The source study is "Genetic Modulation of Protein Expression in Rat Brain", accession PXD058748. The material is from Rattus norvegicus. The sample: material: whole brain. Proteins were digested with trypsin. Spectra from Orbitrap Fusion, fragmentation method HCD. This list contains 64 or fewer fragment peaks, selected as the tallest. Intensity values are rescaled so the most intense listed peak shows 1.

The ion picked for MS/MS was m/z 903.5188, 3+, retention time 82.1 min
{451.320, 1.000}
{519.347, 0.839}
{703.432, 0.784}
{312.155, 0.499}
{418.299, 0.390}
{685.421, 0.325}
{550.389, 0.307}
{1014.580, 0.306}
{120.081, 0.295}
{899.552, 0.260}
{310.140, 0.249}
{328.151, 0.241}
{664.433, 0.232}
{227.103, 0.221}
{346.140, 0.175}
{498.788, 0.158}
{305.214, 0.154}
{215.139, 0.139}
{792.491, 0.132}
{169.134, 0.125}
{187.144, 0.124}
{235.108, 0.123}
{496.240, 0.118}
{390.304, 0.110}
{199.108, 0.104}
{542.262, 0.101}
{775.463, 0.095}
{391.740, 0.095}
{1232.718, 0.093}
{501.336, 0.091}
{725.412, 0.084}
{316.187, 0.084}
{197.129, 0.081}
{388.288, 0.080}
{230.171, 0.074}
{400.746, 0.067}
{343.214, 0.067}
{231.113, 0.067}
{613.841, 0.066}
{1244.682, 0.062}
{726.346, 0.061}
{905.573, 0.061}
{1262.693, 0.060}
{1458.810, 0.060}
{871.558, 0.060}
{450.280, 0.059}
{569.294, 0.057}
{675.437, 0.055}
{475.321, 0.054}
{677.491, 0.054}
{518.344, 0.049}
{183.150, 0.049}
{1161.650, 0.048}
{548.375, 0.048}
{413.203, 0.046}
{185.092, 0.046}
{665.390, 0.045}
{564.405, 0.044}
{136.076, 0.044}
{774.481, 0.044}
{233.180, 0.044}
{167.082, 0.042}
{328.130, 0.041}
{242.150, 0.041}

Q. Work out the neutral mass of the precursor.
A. 2707.535 Da. Working: subtract the proton mass 1.00728 from the m/z, then multiply by 3.

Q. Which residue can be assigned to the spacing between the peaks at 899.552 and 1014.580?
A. That is a gap of 115.028, so it matches aspartate (D) (residue mass 115.027).

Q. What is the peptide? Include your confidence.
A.
#1 [TMTpro]-LTPSPVDFTITPETLQNVK[TMTpro]: very strong, 99%

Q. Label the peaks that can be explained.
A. 120.081 = immonium F; 167.082 = PS-H2O internal; 169.134 = PV-CO internal; 185.092 = PS internal; 187.144 = TI-CO internal; 197.129 = PV internal; 199.108 = TP internal; 215.139 = TI internal; 227.103 = PE internal; 242.150 = LQ internal; 305.214 = whole tag; 310.140 = TPE-H2O internal; 312.155 = PVD internal; 316.187 = TIT internal; 328.151 = TPE internal; 390.304 = a1; 418.299 = b1; 451.320 = y1; 496.240 = PSPVD internal; 501.336 = b2-H2O; 519.347 = b2; 550.389 = y2; 569.294 = PETLQ internal; 664.433 = y3; 675.437 = a4; 685.421 = b4-H2O; 703.432 = b4; 774.481 = y4-H2O; 775.463 = y4-NH3; 792.491 = y4; 871.558 = a6; 899.552 = b6; 905.573 = y5; 1014.580 = b7; 1161.650 = b8; 1232.718 = y8; 1244.682 = b9-H2O; 1262.693 = b9; 1458.810 = b11-H2O

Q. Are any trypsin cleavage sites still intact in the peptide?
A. It has none.

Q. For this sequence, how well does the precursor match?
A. We calculate m/z 903.5171, so the error is +1.9 ppm.

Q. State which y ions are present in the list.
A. y1, y2, y3, y4, y5 and y8.

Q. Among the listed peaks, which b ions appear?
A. b1, b2, b4, b6, b7, b8 and b9.